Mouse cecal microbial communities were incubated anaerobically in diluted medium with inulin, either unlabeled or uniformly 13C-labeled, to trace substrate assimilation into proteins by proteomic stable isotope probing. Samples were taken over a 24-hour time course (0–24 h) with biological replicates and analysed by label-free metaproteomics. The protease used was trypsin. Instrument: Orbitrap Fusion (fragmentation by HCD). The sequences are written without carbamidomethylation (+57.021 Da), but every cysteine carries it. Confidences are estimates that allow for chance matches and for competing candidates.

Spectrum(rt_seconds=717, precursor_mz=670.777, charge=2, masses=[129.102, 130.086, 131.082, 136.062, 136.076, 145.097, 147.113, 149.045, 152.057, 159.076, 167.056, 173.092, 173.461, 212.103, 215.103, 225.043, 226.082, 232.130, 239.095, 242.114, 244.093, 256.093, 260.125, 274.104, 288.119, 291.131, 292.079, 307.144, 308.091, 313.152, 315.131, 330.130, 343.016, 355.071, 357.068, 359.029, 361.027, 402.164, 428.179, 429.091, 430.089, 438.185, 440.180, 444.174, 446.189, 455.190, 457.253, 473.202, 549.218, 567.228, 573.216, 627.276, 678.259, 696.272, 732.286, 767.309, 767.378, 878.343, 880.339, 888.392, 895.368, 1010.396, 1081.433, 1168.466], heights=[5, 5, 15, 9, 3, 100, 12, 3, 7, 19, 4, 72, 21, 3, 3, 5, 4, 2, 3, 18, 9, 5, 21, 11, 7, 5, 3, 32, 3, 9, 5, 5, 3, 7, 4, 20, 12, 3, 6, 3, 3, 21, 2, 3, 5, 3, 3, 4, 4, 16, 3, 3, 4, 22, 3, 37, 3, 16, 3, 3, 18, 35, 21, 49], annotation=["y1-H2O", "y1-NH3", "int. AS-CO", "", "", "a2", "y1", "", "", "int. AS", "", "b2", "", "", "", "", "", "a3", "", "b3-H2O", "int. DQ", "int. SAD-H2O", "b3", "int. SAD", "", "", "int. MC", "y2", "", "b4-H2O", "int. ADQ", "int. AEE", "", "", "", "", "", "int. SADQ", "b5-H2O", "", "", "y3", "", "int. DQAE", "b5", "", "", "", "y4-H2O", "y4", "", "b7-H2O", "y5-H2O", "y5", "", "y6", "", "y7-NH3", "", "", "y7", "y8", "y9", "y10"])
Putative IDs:
1) TASADQAEEMCK (prob. 99%)
PTMs: only the fixed ones
Formula: C51H85N15O23S2
Cleavages seen: 10 of 11
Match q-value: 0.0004
Precursor neutral mass: 1339.539 Da